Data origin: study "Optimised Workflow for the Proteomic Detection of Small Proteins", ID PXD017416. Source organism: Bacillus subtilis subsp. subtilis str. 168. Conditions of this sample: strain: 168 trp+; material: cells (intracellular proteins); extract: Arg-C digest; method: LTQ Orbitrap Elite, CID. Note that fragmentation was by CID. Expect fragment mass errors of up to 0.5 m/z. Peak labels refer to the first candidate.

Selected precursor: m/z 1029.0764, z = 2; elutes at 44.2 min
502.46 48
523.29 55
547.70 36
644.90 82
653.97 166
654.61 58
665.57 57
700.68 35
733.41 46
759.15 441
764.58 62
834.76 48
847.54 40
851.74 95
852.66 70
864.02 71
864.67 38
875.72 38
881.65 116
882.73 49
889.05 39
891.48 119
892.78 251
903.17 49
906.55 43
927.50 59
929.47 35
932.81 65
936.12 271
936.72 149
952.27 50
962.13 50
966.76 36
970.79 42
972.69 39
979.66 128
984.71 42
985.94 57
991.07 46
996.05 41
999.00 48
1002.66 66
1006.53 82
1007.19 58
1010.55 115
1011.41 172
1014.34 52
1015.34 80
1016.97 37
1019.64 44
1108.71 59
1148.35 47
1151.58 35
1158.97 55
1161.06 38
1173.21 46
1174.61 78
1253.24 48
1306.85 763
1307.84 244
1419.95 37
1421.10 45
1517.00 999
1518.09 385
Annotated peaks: y4 (502.46); y5 (665.57); y6 (764.58); y7 (851.74); y8 (979.66); y9 (1108.71); y11 (1306.85); y11^2+ (653.97); y12 (1419.95); y13 (1517.00); y13^2+ (759.15); y16^2+ (892.78); y17^2+ (936.12); y11-H2O^2+ (644.90); b6-H2O (523.29); y11 M+1 (1307.84); y13 M+1 (1518.09)
Best hit: SVSGPIPLPTEKSVYTILR
Match confidence: secure
Elemental formula: C94H157N23O28 | Mass error: -9.0 ppm | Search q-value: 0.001 | From protein: Small ribosomal subunit protein uS10 (rpsJ, P21471) | Location: 35-53 | Species: Bacillus subtilis | Measured neutral mass: 2056.138 Da | Order taken from the database: S1-V2, G4-I6, P9-T10, T16-R19